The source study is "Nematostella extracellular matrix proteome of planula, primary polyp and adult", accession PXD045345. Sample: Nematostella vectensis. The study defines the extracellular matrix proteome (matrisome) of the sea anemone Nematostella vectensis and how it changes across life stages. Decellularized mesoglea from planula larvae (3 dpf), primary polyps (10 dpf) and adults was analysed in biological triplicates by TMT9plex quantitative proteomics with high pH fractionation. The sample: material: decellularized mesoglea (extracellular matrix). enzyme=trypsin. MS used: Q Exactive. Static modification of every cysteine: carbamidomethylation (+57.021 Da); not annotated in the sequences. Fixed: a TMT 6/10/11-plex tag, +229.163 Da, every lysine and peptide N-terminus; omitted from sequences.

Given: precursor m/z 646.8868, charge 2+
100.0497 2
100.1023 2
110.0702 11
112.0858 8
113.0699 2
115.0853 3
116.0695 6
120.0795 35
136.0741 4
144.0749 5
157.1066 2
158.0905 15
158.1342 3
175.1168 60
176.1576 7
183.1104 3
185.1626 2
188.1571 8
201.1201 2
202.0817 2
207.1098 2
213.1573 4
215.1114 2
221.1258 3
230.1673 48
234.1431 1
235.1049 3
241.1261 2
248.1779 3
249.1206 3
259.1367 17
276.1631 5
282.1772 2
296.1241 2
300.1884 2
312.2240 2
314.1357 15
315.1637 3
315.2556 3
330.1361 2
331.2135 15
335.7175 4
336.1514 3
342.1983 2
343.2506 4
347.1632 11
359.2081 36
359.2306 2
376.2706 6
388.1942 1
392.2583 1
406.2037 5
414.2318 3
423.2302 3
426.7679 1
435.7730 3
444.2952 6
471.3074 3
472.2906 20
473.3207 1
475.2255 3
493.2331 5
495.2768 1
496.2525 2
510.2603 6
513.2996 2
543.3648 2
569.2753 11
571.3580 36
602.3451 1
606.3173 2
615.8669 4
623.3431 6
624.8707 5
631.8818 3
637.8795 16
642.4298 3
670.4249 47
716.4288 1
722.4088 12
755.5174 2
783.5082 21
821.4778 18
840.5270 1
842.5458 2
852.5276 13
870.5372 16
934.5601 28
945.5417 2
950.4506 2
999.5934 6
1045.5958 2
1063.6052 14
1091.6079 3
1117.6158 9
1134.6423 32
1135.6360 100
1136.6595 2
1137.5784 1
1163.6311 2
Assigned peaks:
175.1168 → y1
276.1631 → y2
423.2302 → y3
510.2603 → y4
623.3431 → y5
722.4088 → y6
821.4778 → y7
934.5601 → y8
359.2081 → b1
472.2906 → b2
571.3580 → b3
670.4249 → b4
783.5082 → b5
870.5372 → b6
157.1066 → y1-H2O
158.0905 → y1-NH3
259.1367 → y2-NH3
406.2037 → y3-NH3
493.2331 → y4-NH3
606.3173 → y5-NH3
852.5276 → b6-H2O
999.5934 → b7-H2O
331.2135 → a1
444.2952 → a2
543.3648 → a3
642.4298 → a4
755.5174 → a5
842.5458 → a6
637.8795 → precursor-H2O^2
183.1104 → internal IS-H2O
185.1626 → internal IV-CO
201.1201 → internal IS
207.1098 → internal SF-CO
213.1573 → internal IV
221.1258 → internal FT-CO
235.1049 → internal SF
249.1206 → internal FT
282.1772 → internal VIS-H2O
300.1884 → internal VIS
312.2240 → internal IVV
336.1514 → internal SFT
112.0858 → immonium R-NH3
120.0795 → immonium F
230.1673 → cleaved tag
Candidate: EIVVISFTR (0.99)
Theoretical neutral mass: 1291.7703 Da | Bond coverage: 8 of 8 | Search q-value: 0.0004